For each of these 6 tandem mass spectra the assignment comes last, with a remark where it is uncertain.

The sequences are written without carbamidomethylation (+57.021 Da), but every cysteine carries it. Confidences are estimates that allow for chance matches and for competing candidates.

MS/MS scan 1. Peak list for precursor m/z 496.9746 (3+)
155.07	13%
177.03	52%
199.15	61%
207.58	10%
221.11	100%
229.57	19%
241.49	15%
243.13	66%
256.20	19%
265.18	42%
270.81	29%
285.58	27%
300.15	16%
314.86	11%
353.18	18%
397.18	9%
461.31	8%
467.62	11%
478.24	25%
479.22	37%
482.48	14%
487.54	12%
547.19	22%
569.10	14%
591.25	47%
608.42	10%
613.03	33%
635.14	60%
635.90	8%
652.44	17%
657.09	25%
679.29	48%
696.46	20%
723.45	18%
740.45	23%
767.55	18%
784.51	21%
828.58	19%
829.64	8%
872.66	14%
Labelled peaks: no assignments
ID: no confident match

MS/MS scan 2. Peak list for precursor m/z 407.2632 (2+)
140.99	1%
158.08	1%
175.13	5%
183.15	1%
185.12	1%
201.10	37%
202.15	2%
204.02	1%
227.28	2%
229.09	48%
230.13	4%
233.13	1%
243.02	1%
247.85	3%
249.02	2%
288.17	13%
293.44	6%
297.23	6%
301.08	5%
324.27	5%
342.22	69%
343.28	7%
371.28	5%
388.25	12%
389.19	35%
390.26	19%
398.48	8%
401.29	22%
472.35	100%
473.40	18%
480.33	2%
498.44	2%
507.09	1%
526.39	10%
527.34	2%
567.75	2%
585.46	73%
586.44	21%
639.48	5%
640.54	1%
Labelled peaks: 472.35 (y(4)), 585.46 (y(5)), 342.22 (b(3)), 229.09 (b(2)), 201.10 (a(2)), 401.29 (y(3)), 586.44 (y(5) isotope), 473.40 (y(4) isotope), 288.17 (y(2)), 526.39 (b(5)), 398.48 (prec-H2O^2), 293.44 (y(5)^2), 175.13 (y(1)), 324.27 (b(3)-H2O), 639.48 (b(6)), 527.34 (b(5) isotope), 640.54 (b(6) isotope)
ID: DLIAIIR - likely

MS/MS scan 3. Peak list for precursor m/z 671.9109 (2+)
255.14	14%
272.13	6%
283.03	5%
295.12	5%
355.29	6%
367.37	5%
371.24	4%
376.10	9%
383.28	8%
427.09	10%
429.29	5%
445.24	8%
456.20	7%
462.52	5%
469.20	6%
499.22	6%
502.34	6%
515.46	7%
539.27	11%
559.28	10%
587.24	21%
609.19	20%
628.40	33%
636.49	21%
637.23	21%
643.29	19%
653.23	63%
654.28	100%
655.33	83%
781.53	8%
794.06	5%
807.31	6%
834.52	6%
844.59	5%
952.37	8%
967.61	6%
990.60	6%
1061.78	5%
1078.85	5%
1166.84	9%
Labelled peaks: no assignments
ID: unassigned

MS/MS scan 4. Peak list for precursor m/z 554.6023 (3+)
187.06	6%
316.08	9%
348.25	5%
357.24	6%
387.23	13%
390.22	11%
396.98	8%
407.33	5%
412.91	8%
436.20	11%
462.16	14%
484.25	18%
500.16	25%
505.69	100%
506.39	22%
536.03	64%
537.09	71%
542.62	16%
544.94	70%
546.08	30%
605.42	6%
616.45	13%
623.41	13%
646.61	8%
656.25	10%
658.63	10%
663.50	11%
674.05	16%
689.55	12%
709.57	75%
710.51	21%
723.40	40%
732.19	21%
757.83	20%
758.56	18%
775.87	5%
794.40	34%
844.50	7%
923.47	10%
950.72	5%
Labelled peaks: 505.69 (y(13)^3), 709.57 (y(12)^2), 757.83 (y(13)^2), 674.05 (y(11)^2), 616.45 (y(10)^2), 656.25 (y(5)), 316.08 (b(3)), 412.91 (y(7)-H2O^2), 357.24 (y(6)^2)
ID: FPADLYLEGTDQHR - very likely
Molecular formula: C74H108N20O24
Theoretical neutral mass: 1660.7845 Da
Precursor error: +0.3 ppm
Explained intensity: 30%

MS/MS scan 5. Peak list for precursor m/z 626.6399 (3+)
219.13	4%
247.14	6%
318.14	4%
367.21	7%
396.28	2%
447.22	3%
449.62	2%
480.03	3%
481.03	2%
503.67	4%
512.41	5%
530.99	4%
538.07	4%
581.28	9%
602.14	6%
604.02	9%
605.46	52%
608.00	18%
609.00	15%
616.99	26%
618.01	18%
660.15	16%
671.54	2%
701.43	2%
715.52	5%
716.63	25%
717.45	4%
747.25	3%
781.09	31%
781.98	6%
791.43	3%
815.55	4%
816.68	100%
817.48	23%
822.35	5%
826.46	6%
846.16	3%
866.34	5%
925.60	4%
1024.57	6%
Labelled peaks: 816.68 (y(14)^2), 781.09 (y(13)^2), 716.63 (y(12)^2), 608.00 (b(11)^2), 660.15 (y(11)^2), 247.14 (b(2)), 318.14 (b(3)), 219.13 (a(2)), 538.07 (y(9)^2), 447.22 (b(4)), 791.43 (y(6))
ID: M[Oxidation]VAELDEPADQNFVRK - near certain
Molecular formula: C80H128N22O28S
Theoretical neutral mass: 1876.8989 Da
Precursor error: -0.6 ppm
Explained intensity: 47%

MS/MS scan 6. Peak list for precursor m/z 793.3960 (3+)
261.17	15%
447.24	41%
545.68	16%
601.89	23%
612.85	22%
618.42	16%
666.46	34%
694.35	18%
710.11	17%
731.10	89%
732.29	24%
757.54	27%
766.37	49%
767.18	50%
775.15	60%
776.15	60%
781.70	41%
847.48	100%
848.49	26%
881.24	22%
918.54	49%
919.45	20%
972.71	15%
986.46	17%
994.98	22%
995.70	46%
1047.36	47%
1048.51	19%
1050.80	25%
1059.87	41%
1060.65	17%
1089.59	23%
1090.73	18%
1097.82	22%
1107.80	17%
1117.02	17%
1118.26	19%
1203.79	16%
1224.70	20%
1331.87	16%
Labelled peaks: no assignments
ID: none found

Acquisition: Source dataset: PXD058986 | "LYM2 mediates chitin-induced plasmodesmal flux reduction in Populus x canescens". The material is from Populus tremula x Populus alba. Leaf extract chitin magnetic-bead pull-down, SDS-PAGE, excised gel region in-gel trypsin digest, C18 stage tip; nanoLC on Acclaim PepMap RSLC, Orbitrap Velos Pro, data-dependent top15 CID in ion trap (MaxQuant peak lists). Protein cleavage by trypsin. Recorded on LTQ Orbitrap Velos. Fragment masses are of low resolution, good to about 0.5 m/z.